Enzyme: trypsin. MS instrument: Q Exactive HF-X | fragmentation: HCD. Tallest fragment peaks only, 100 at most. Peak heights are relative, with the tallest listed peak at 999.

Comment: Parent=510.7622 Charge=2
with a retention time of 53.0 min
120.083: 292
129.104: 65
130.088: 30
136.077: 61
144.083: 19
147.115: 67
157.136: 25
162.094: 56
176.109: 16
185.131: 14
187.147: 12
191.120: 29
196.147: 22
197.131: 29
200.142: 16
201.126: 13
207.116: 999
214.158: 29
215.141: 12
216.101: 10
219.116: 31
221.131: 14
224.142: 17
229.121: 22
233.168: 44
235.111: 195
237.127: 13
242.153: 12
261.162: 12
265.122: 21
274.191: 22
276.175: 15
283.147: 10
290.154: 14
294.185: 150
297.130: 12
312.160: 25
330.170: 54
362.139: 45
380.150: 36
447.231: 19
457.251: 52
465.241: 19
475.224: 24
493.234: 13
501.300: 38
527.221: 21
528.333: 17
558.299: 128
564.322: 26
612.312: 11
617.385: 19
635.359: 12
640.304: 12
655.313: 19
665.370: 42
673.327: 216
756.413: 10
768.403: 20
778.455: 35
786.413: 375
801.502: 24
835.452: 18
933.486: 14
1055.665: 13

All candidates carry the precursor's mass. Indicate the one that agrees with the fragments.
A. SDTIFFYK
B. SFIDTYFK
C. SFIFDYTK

B, SFIDTYFK.

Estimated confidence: 0.99
Identified fragments: [(120.08, "imm. F"), (129.10, "y1-H2O"), (130.09, "y1-NH3"), (136.08, "imm. Y"), (147.12, "y1"), (201.13, "ID-CO internal"), (207.12, "a2"), (229.12, "ID internal"), (233.17, "FI-CO internal"), (235.11, "b2"), (237.13, "TY-CO internal"), (261.16, "FI internal"), (265.12, "TY internal"), (276.18, "y2-H2O"), (294.19, "y2"), (312.16, "IDT-H2O internal"), (330.17, "IDT internal"), (362.14, "DTY-H2O internal"), (380.15, "DTY internal"), (457.25, "y3"), (493.23, "IDTY internal"), (527.22, "DTYF internal"), (558.30, "y4"), (655.31, "y5-H2O"), (673.33, "y5"), (768.40, "y6-H2O"), (786.41, "y6"), (933.49, "y7")]